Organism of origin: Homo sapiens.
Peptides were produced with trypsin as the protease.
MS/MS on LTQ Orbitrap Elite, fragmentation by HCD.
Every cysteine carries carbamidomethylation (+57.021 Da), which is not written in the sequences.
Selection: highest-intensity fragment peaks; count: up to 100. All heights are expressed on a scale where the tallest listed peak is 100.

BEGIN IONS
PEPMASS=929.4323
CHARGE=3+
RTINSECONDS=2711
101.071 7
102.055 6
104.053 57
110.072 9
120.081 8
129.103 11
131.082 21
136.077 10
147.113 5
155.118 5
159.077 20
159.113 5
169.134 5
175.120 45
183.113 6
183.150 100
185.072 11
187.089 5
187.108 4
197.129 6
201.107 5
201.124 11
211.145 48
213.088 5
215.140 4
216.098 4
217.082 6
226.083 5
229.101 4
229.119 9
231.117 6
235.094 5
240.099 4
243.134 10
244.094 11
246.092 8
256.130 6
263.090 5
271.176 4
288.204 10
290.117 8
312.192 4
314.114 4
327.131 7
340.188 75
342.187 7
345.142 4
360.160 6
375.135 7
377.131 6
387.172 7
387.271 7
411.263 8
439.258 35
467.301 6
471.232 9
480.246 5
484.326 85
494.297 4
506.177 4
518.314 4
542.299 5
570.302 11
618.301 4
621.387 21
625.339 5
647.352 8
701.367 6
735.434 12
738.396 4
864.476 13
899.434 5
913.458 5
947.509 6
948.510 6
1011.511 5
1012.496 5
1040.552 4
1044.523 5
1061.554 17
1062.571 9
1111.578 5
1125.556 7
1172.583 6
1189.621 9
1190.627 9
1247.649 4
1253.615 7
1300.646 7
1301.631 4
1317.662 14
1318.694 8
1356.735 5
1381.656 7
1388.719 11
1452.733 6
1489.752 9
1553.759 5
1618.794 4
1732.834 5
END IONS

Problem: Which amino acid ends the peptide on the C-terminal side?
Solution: Arginine (R).

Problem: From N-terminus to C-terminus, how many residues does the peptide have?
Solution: It has 24 residues.

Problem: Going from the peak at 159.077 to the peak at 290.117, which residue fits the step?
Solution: The match is methionine (M): gap 131.040, residue mass 131.040.

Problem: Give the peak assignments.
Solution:
y1 +R	175.120
y2 +I	288.204
y3 +V	387.271
y4 +P	484.326
y5 +H	621.387
y6 +N	735.434
y7 +E	864.476
y8 +M[+15.9949]	1011.511
y9 +N	1125.556
y10 +Q	1253.615
y13 +TAQ	1553.759
b2 +SA	159.077
b3 +M	290.117
b4 +P	387.172
y2-NH3	271.176
y4-NH3	467.301
y8-CH4SO	947.509
y9-CH4SO	1061.554
y10-CH4SO	1189.621
y10-H2O²⁺	618.301
y12-CH4SO	1388.719
y13-CH4SO	1489.752
y14-CH4SO	1618.794
a2	131.082
int. NET-H2O	327.131
int. PIE	340.188
int. MPI	342.187
int. NET	345.142
int. EVM	360.160
int. MNE	375.135
int. MMN	377.131
int. PIEV	439.258
int. MPIE	471.232
int. MMNE	506.177
int. PIEVM	570.302
imm. Q	101.071
imm. E	102.055
imm. M	104.053
imm. H	110.072
y8-CH4SO 13C	948.510
y10-CH4SO 13C	1190.627

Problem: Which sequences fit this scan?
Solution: SAMPIEVMMNETAQQNM[+15.9949]ENHPVIR (confident)

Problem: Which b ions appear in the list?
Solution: b2, b3 and b4.

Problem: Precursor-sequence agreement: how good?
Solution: Against the calculated m/z of 929.4291, the error is +3.4 ppm.

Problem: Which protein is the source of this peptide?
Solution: Cleavage stimulation factor subunit 1 (CSTF1, Q05048), residues 144 to 167.

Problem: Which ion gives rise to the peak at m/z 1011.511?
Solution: You are looking at y8 at m/z 1011.511, which corresponds to the last 8 residues (MENHPVIR), charge 1+.